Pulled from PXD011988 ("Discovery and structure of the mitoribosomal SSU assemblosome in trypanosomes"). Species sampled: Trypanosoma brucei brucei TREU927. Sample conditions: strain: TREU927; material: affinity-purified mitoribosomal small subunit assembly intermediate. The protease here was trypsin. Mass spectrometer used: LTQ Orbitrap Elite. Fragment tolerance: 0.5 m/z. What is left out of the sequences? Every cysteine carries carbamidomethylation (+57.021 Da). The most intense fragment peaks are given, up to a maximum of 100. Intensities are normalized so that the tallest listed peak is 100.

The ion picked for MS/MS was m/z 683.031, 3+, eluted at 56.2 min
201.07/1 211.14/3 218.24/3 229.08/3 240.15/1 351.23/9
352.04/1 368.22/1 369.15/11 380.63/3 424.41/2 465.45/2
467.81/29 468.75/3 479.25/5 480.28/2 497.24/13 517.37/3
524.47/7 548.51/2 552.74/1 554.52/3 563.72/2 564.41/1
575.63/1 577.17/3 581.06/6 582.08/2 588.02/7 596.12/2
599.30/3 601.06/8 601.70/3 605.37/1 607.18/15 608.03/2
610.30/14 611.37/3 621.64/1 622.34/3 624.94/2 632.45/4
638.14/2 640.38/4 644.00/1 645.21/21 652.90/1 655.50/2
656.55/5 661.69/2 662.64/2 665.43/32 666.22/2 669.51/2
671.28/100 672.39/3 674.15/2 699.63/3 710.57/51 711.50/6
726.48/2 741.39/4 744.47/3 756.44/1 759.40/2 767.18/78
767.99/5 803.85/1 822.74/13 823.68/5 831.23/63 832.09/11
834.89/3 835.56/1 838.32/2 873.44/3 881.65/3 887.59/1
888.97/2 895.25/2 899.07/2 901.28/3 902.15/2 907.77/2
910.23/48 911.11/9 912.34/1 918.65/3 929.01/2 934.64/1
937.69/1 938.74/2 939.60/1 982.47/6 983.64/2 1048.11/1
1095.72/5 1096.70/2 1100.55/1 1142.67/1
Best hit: EVGTQLMQLLSSKN(+0.98)GIEAK, almost certain, 98%
Mods: deamidation on N14; Chemical formula: C87H151N23O31S; Monoisotopic mass: 2046.0667 Da; Intensity explained: 51%; Backbone bonds with an ion: 12 of 18; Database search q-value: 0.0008; Taxon: Trypanosoma brucei; Measured neutral mass: 2046.071 Da; Order not fixed by the main ion series: E1-V2, S11-K13, G15-E17, A18-K19
Ions assigned:
b2-18 211.14
y2 218.24
b2 229.08
b4-18 369.15
y9(2+) 467.81
b5-18 497.24
y5 517.37
y10(2+) 524.47
y11(2+) 581.06
y17(3+) 607.18
b6-18 610.30
y6 632.45
y12(2+) 645.21
y13(2+) 710.57
b7-18 741.39
y14(2+) 767.18
y15(2+) 831.23
y16(2+) 881.65
y17(2+) 910.23